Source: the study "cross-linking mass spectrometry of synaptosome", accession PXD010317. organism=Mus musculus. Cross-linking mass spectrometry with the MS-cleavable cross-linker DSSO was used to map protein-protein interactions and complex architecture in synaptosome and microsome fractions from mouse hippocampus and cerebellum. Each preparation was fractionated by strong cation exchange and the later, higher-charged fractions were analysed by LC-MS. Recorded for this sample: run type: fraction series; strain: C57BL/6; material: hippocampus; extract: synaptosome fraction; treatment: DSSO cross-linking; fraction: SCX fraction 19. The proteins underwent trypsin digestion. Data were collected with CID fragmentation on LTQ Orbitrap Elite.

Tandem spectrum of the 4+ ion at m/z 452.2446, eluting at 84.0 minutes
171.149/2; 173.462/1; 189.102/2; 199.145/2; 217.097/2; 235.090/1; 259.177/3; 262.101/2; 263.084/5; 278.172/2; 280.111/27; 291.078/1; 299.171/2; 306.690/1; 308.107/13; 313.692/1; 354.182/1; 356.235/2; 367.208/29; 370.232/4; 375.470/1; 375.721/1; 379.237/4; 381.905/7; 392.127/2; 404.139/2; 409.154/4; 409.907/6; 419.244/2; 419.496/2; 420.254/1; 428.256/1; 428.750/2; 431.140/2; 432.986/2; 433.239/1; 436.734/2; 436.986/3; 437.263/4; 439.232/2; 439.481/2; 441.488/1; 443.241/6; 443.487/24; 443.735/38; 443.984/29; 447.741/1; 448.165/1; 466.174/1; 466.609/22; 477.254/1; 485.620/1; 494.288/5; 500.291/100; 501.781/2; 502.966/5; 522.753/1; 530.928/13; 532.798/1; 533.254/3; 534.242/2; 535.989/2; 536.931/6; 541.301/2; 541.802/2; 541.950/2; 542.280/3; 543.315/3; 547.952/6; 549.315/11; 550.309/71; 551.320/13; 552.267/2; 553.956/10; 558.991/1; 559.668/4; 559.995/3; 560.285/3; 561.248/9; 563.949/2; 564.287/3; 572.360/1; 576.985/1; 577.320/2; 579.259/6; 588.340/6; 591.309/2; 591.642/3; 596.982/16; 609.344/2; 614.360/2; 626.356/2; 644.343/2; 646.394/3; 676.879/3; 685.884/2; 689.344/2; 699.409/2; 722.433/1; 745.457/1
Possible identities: {"C(cam)FTGLKPEQVERLTK": "99%"}
PTMs: carbamidomethylation on C1 | Elemental formula: C79H132N22O24S | Calculated mass: 1804.9506 Da | Precursor mass error: -0.7 ppm | Share of listed intensity explained: 54% | Termini: one end was not made by the enzyme | Order not fixed by the main ion series: R12-T14
Annotation: 259.177 = y4++ | 646.394 = y5 | 745.457 = y6 | 437.263 = y7++ | 501.781 = y8++ | 550.309 = y9++ | 367.208 = y9+++ | 614.360 = y10++ | 409.907 = y10+++ | 699.409 = y12++ | 466.609 = y12+++ | 500.291 = y13+++ | 375.470 = y13++++ | 549.315 = y14+++ | 308.107 = b2 | 409.154 = b3 | 466.174 = b4 | 579.259 = b5 | 354.182 = b6++ | 553.956 = b14+++ | 428.256 = y7-H2O++ | 428.750 = y7-NH3++ | 541.301 = y9-H2O++ | 448.165 = b4-H2O | 561.248 = b5-H2O | 689.344 = b6-H2O | 280.111 = a2 | 447.741 = precursor-H2O++++ | 375.721 = y13++++ 13C | 541.802 = y9-H2O++ 13C